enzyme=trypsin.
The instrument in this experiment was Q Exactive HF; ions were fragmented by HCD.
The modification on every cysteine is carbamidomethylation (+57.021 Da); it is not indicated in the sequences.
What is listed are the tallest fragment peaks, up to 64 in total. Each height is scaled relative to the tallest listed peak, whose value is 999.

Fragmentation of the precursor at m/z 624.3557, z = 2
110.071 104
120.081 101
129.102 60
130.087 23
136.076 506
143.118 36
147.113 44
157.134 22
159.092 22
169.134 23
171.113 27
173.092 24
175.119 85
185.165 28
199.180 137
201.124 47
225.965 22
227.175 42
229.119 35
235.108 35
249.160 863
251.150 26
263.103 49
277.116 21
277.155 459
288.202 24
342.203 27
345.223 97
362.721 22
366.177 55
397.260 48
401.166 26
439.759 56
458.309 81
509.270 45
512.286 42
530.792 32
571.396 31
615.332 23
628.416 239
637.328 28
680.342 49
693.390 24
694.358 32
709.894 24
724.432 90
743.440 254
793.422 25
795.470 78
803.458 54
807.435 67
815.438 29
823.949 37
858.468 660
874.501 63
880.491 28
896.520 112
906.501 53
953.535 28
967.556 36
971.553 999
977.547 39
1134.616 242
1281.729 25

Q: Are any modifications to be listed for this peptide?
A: No, there is none to report.

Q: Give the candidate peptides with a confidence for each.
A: IYIDDGLIGLR
Certainty: 0.99

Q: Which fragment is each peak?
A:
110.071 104 ?
120.081 101 ?
129.102 60 ?
130.087 23 ?
136.076 506 immonium Y
143.118 36 internal GL-CO
147.113 44 ?
157.134 22 ?
159.092 22 ?
169.134 23 ?
171.113 27 internal GL
173.092 24 ?
175.119 85 y1
185.165 28 ?
199.180 137 internal LI-CO
201.124 47 internal ID-CO
225.965 22 ?
227.175 42 internal LI
229.119 35 internal ID
235.108 35 ?
249.160 863 a2
251.150 26 ?
263.103 49 ?
277.116 21 ?
277.155 459 b2
288.202 24 y2
342.203 27 ?
345.223 97 y3
362.721 22 ?
366.177 55 ?
397.260 48 ?
401.166 26 internal IDDG
439.759 56 ?
458.309 81 y4
509.270 45 ?
512.286 42 ?
530.792 32 ?
571.396 31 y5
615.332 23 ?
628.416 239 y6
637.328 28 ?
680.342 49 ?
693.390 24 ?
694.358 32 ?
709.894 24 ?
724.432 90 ?
743.440 254 y7
793.422 25 ?
795.470 78 ?
803.458 54 ?
807.435 67 ?
815.438 29 ?
823.949 37 ?
858.468 660 y8
874.501 63 ?
880.491 28 ?
896.520 112 ?
906.501 53 ?
953.535 28 y9-H2O
967.556 36 ?
971.553 999 y9
977.547 39 ?
1134.616 242 y10
1281.729 25 ?

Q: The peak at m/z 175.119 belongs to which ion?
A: The m/z 175.119 peak is y1, meaning the last residue (R), charge 1+.